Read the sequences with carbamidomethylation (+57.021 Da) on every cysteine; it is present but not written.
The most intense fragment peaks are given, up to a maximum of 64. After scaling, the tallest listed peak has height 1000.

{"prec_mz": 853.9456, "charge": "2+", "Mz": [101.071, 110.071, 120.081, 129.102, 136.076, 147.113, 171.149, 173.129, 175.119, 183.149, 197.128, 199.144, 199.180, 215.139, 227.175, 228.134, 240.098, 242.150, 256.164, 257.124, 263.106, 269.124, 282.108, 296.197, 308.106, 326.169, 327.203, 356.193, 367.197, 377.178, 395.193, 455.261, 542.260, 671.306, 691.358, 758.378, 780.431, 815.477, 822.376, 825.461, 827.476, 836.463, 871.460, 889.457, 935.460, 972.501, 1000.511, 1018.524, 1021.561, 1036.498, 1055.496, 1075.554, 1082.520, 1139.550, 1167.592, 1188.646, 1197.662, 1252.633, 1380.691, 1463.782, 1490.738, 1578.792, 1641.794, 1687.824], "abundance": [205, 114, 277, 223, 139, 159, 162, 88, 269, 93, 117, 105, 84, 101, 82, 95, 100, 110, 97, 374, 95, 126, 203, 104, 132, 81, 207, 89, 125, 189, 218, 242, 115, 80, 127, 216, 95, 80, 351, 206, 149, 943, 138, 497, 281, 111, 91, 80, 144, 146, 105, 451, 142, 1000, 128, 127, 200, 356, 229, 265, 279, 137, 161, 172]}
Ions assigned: 175.119 (y1), 377.178 (y3), 822.376 (y7), 935.460 (y8), 1082.520 (y9), 1139.550 (y10), 1252.633 (y11), 1380.691 (y12), 199.144 (b2), 327.203 (b3), 455.261 (b4), 758.378 (y7-CH4SO), 871.460 (y8-CH4SO), 1018.524 (y9-CH4SO), 1075.554 (y10-CH4SO), 1490.738 (y13-H2O), 171.149 (a2), 356.193 (internal VQQ), 101.071 (imm. Q), 120.081 (imm. F)
Interpretation: VVQQIGFLGM[+15.9949]QISDR
Posterior probability: 99%
Modifications: oxidation on M10; Elemental formula: C74H123N21O23S; Calculated monoisotopic mass: 1705.8821 Da; Share of listed intensity explained: 42%; Bond coverage: 9 of 14; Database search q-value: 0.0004; Measured neutral mass: 1705.877 Da; Order taken from the database: G9-I12, S13-D14

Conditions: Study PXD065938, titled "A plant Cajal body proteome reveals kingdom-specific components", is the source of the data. Organism: Nicotiana benthamiana. Conditions of this sample: material: leaf nuclear fractions and isolated Cajal bodies; extract: fluorescence-activated sorted nuclei and particles, crosslink reversed; method: label-free, Orbitrap Exploris 480, top20 HCD; pooled peak list. Proteins were proteolysed with trypsin. Where isotope peaks gave a fragment's charge, it was converted to its singly charged m/z.